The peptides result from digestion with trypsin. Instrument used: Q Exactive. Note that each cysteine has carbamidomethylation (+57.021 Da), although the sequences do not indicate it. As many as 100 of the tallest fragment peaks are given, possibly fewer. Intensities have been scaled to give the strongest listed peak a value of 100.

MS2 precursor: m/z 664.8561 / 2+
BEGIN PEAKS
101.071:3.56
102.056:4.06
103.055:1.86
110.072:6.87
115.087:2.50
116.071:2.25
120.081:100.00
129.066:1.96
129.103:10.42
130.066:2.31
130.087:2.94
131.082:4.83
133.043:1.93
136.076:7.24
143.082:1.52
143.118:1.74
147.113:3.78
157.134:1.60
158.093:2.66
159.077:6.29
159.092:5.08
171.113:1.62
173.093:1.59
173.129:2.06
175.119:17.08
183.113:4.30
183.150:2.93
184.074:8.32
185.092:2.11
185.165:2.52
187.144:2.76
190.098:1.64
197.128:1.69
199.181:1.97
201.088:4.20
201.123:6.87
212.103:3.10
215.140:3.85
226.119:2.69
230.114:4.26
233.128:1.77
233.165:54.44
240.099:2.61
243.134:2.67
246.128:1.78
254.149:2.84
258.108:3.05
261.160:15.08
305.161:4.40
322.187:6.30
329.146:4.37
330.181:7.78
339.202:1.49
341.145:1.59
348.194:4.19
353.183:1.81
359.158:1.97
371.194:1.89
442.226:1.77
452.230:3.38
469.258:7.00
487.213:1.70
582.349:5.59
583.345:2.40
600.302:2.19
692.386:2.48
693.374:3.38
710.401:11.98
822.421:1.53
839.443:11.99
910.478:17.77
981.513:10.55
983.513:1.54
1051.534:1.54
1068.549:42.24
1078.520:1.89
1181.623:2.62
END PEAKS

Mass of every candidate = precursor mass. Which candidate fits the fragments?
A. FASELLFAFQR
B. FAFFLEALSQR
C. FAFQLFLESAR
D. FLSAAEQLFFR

D; FLSAAEQLFFR.

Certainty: confident, 99%
Ions assigned: 101.071 -> imm Q | 102.056 -> imm E | 115.087 -> internal-AA-CO | 120.081 -> imm F | 131.082 -> internal-SA-CO | 143.082 -> internal-AA | 158.093 -> y1-NH3 | 159.077 -> internal-SA | 173.093 -> internal-AE-CO | 173.129 -> internal-LS-CO | 175.119 -> y1 | 183.113 -> internal-LS-H2O | 201.088 -> internal-AE | 201.123 -> internal-LS | 212.103 -> internal-SAA-H2O | 230.114 -> internal-SAA | 233.165 -> a2 | 240.099 -> internal-EQ-H2O | 258.108 -> internal-EQ | 261.160 -> b2 | 305.161 -> y2-NH3 | 322.187 -> y2 | 329.146 -> internal-AEQ | 330.181 -> b3-H2O | 348.194 -> b3 | 353.183 -> internal-EQL-H2O | 359.158 -> internal-SAAE | 371.194 -> internal-EQL | 452.230 -> y3-NH3 | 469.258 -> y3 | 582.349 -> y4 | 693.374 -> y5-NH3 | 710.401 -> y5 | 822.421 -> y6-NH3 | 839.443 -> y6 | 910.478 -> y7 | 981.513 -> y8 | 1051.534 -> y9-NH3 | 1068.549 -> y9 | 1181.623 -> y10